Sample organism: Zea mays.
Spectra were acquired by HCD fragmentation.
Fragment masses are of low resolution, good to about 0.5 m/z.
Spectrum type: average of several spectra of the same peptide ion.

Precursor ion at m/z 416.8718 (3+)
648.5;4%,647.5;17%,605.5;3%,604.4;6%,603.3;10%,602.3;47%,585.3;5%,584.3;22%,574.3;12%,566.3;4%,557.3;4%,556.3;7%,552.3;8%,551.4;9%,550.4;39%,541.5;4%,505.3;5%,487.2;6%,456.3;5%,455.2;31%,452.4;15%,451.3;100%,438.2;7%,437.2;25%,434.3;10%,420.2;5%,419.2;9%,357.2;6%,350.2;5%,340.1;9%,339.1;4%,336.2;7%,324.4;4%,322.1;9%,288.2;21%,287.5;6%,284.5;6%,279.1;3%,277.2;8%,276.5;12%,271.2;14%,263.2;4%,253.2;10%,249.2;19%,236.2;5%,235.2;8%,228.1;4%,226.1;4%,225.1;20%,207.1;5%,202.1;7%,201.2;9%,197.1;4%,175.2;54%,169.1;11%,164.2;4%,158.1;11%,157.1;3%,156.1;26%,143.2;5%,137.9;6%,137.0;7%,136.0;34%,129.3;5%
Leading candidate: N(+0.98)HSDFPVYLR (confidence 0.99)
PTMs: deamidation on N1 | Calculated monoisotopic mass: 1247.5935 Da | Cleavages seen: 8 of 9 | Order not shown by the fragments: N1-H2
Labelled peaks:
* 136.0 = immonium Y
* 158.1 = y(1)-NH3
* 175.2 = y(1)
* 225.1 = a(2)
* 235.2 = b(2)-H2O
* 253.2 = b(2)
* 271.2 = y(2)-NH3
* 288.2 = y(2)
* 322.1 = b(3)-H2O
* 324.4 = y(5)^2+
* 340.1 = b(3)
* 350.2 = b(6)^2+
* 437.2 = b(4)-H2O
* 451.3 = y(3)
* 452.4 = y(3) M+1
* 455.2 = b(4)
* 456.3 = b(4) M+1
* 550.4 = y(4)
* 551.4 = y(4) M+1
* 584.3 = b(5)-H2O
* 585.3 = b(5)-H2O M+1
* 602.3 = b(5)
* 603.3 = b(5) M+1
* 647.5 = y(5)
* 648.5 = y(5) M+1